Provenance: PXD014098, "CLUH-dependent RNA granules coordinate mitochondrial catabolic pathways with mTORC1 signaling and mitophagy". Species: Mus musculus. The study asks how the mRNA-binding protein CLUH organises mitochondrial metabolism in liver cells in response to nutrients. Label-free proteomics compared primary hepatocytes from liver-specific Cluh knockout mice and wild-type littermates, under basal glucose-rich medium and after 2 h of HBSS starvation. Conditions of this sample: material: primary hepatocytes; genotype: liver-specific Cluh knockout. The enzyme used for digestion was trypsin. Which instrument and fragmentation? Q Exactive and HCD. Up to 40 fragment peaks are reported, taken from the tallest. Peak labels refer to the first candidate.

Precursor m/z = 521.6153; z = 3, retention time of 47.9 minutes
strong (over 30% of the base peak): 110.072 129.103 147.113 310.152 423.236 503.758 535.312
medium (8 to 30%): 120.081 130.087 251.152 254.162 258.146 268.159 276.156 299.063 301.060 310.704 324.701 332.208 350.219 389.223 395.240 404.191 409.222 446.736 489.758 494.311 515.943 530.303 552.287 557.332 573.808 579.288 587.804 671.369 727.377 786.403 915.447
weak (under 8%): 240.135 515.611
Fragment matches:
147.113  y1 +K
276.156  y2 +E
557.332  y5 +PAL
671.369  y6 +N
786.403  y7 +N[Deamidated]
915.447  y8 +E
535.312  b5
268.159  b5++
324.701  b6++ +L
389.223  b7++ +E
446.736  b8++ +N[Deamidated]
503.758  b9++ +N
552.287  b10++ +P
587.804  b11++ +A
129.103  y1-H2O
130.087  y1-NH3
258.146  y2-H2O
579.288  b11-NH3++
515.611  precursor-H2O+++
515.943  precursor-NH3+++
251.152  HL internal
110.072  immonium H
First choice: AIRGHLEN[Deamidated]NPALEK
ID confidence: confident
Molecular formula: C67H111N21O22; Theoretical neutral mass: 1561.8213 Da; Mass error: +1.8 ppm; Explained intensity: 56%; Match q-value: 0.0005; Protein: Large ribosomal subunit protein uL10 (Rplp0, P14869); Protein positions: 64-77; Measured neutral mass: 1561.824 Da; Order taken from the database: A1-H5